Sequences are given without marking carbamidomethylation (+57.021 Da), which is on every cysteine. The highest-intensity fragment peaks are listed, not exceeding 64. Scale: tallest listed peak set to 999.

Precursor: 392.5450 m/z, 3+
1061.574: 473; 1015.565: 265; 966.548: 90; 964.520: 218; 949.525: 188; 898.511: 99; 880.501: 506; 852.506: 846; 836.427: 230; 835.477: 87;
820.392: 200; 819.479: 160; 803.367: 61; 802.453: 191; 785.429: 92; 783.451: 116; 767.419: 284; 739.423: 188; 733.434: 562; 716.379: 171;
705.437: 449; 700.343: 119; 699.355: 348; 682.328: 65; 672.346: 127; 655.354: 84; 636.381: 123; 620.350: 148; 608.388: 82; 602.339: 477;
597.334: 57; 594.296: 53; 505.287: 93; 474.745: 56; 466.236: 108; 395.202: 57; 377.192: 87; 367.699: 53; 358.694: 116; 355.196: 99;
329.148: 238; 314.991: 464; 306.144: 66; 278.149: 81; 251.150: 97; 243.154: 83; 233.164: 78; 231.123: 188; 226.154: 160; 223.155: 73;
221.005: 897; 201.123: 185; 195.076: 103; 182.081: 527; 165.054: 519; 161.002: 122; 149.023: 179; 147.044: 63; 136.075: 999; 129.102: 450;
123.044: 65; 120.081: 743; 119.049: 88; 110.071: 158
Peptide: NPKEKHIFY, probability 0.99
Modified residues: none | Molecular formula: C56H82N14O14 | Monoisotopic mass: 1174.6135 Da | Mass error: -0.3 ppm | Matched intensity: 35%
Annotated peaks: imm H (110.071); imm F (120.081); imm Y (136.075); y1+ (182.081); b2-NH3+ (195.076); y2+ (329.148); PKE internal (355.196); b6-H2O++ (358.694); b6++ (367.699); EKH-H2O internal (377.192); EKH internal (395.202); b5+ (597.334); PKEKH internal (620.350); b6-H2O+ (716.379); PKEKHI internal (733.434); y6+ (836.427); y7+ (964.520); y8+ (1061.574)

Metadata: Experimental condition: organism: Homo sapiens infected with Mycobacterium bovis BCG; strain: THP-1; material: macrophage-like cells (PMA-differentiated); treatment: infection with BCG-GFP; extract: HLA class I-bound peptides (W6/32 immunoprecipitation); fraction: pooled odd HPLC fractions. Protease treatment was omitted before the peptides were measured. Acquired on Orbitrap Fusion Lumos.